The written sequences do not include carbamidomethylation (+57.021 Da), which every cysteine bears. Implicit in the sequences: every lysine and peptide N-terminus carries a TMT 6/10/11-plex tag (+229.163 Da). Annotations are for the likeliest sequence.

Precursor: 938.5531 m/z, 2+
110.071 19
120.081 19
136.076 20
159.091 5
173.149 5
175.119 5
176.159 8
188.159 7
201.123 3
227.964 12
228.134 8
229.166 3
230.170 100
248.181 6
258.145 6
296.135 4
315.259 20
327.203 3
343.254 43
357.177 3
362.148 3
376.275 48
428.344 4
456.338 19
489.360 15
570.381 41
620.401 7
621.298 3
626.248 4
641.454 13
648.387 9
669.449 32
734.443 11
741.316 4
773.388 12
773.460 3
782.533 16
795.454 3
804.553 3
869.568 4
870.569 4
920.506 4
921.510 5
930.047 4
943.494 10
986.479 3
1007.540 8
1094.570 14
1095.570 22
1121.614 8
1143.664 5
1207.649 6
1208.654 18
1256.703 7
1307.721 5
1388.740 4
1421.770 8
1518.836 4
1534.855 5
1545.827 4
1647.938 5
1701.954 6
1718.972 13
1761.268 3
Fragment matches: y1+ +K at 376.275 | y2+ +L at 489.360 | y3+ +M at 620.401 | y4+ +N at 734.443 | y6+ +GE at 920.506 | y7+ +S at 1007.540 | y8+ +S at 1094.570 | y9+ +I at 1207.649 | b1+ +L at 343.254 | b2+ +L at 456.338 | b3+ +N at 570.381 | b4+ +V at 669.449 | b5+ +I at 782.533 | b6+ +S at 869.568 | b10+ at 1256.703 | a1+ at 315.259 | a2+ at 428.344 | a4+ at 641.454 | precursor-NH3++ at 930.047 | int. IS at 201.123 | int. LN at 228.134 | int. LNV at 327.203 | cleaved tag at 230.170 | b6+ isotope at 870.569 | y6+ isotope at 921.510
Call: LLNVISSGENMLK
Match probability: 99%
Also possible: none close
Chemical formula: C77[13C]8H148N18[15N]2O24S
Theoretical neutral mass: 1875.0905 Da
Share of listed intensity explained: 60%
Bonds covered: 11 of 12
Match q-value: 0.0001
Protein match: Spectrin alpha chain (alpha-Spec, P13395)
Residues: 843-855
Measured neutral mass: 1875.092 Da
Order taken from the database: G8-E9

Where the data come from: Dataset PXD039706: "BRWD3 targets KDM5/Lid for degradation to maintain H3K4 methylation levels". The biological material was derived from Drosophila melanogaster. Digestion protease: trypsin. Data were collected with HCD fragmentation on Orbitrap Fusion.